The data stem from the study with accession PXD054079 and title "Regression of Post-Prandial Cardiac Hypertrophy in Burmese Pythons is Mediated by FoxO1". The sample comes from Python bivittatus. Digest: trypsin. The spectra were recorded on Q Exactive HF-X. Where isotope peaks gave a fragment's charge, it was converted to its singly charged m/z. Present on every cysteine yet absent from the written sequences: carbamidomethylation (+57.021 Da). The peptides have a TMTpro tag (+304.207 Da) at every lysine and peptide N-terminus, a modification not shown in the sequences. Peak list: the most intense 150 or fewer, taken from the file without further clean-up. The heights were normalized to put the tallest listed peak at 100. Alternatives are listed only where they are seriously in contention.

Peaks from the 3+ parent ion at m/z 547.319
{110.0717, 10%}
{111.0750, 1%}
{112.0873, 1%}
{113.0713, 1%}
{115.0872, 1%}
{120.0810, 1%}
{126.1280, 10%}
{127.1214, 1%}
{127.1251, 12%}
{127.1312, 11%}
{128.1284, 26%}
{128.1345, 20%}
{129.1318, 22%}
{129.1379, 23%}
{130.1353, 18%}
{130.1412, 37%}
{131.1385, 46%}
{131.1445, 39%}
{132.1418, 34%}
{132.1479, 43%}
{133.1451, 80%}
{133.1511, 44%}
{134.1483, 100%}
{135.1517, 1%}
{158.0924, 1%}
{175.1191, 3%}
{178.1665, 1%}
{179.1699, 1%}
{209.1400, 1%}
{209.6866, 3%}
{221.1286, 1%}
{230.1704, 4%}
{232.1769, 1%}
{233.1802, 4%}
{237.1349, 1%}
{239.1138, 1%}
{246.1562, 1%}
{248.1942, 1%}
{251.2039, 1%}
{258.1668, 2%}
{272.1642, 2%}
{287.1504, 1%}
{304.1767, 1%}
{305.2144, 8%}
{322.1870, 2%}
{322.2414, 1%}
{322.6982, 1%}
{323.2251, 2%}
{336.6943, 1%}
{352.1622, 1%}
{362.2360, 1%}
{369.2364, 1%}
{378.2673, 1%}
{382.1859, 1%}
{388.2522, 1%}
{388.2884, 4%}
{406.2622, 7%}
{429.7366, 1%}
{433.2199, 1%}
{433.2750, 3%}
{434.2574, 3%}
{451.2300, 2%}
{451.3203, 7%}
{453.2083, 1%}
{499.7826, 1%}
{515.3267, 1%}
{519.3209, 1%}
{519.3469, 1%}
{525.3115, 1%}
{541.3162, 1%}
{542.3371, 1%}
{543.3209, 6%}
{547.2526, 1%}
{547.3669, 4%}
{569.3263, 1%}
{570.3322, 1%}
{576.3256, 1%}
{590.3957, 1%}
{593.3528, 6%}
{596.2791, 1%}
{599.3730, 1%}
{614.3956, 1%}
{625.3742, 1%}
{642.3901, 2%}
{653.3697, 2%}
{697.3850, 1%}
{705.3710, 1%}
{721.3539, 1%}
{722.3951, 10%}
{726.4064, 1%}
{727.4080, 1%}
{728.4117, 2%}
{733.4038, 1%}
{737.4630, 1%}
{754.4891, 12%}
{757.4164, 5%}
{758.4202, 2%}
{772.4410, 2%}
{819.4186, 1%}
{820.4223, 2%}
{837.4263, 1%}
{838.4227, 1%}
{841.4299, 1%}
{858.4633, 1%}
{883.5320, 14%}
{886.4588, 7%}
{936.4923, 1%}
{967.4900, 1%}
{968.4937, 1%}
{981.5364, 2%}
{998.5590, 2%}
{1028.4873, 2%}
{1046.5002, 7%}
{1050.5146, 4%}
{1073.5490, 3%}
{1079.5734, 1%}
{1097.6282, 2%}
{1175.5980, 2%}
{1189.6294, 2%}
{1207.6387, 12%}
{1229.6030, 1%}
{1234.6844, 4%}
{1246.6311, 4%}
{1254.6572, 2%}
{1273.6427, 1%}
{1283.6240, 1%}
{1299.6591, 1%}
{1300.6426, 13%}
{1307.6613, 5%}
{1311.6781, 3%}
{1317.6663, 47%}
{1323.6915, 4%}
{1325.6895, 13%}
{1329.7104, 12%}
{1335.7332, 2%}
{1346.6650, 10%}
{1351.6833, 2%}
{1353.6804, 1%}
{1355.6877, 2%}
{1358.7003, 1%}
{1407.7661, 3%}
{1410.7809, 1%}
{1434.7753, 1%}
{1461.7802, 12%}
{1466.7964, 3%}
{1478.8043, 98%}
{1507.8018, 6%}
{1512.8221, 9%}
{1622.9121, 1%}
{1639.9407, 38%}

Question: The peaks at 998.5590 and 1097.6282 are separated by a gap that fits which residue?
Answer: The gap is 99.0692, which matches valine (V), residue mass 99.0684.

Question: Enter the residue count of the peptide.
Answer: Residue count: 8.

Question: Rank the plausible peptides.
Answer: THVDEFRK, probability 99%

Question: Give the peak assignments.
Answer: 451.32 y1, 754.49 y3, 883.53 y4, 998.56 y5, 499.78 y5++, 1097.63 y6, 1234.68 y7, 406.26 b1, 543.32 b2, 272.16 b2++, 642.39 b3, 757.42 b4, 886.46 b5, 1189.63 b7, 590.40 y2-NH3, 737.46 y3-NH3, 369.24 y3-NH3++, 981.54 y5-NH3, 525.31 b2-H2O, 378.27 a1, 515.33 a2, 614.40 a3, 858.46 a5, 541.32 precursor-H2O+++, 1639.94 precursor, 110.07 immonium H, 112.09 immonium R-NH3, 120.08 immonium F, 305.21 whole tag, 126.13 tag reporter, 127.12 tag reporter, 127.13 tag reporter, 127.13 tag reporter, 128.13 tag reporter, 128.13 tag reporter, 129.13 tag reporter, 129.14 tag reporter, 130.14 tag reporter, 130.14 tag reporter, 131.14 tag reporter, 131.14 tag reporter, 132.14 tag reporter, 132.15 tag reporter, 133.15 tag reporter, 133.15 tag reporter, 134.15 tag reporter, 135.15 tag reporter, 111.08 immonium H 13C, 758.42 b4 13C

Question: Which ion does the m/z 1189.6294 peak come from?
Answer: You are looking at b7 at m/z 1189.6294, which corresponds to the first 7 residues (THVDEFR), charge 1+.